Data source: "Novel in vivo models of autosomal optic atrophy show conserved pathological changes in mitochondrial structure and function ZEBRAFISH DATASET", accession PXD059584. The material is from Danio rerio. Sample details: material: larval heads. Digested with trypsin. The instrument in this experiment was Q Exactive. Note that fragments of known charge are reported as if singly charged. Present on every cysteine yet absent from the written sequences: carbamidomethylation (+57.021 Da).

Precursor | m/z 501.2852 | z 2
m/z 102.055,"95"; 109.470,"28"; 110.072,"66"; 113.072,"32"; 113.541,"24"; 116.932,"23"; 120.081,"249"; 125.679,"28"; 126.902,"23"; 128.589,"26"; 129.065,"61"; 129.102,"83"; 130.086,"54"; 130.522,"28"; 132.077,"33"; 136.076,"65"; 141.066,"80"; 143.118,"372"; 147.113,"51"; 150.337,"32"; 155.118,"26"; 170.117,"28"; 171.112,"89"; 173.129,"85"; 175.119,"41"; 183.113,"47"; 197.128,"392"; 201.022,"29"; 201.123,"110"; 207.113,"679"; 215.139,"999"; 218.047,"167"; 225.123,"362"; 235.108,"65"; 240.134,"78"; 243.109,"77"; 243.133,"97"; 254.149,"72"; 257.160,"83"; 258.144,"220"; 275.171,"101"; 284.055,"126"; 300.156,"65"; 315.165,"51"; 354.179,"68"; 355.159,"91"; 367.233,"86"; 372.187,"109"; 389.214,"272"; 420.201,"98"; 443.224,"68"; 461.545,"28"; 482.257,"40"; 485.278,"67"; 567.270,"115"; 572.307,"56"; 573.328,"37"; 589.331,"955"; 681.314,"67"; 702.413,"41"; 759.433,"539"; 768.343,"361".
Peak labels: y1 147.113; y2 275.171; y3 389.214; y5 589.331; y6 702.413; y7 759.433; b2 243.133; b3 300.156; y1-H2O 129.102; y1-NH3 130.086; y2-H2O 257.160; y2-NH3 258.144; y3-NH3 372.187; y4-NH3 485.278; y5-NH3 572.307; b2-H2O 225.123; b5-H2O 482.257; a1 102.055; a2 215.139; int LG-CO 143.118; int LG 171.112; int LS-CO 173.129; int LS-H2O 183.113; int LS 201.123; int NQ 243.109; int SLN 315.165; int SLNQ 443.224
First choice: ELGLSLNQK [0.99]
PTMs: none | Chemical formula: C43H76N12O15 | Backbone bonds with an ion: 6 of 8 | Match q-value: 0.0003 | Species: Danio rerio | Stretches of unproven order: E1-L2, S5-L6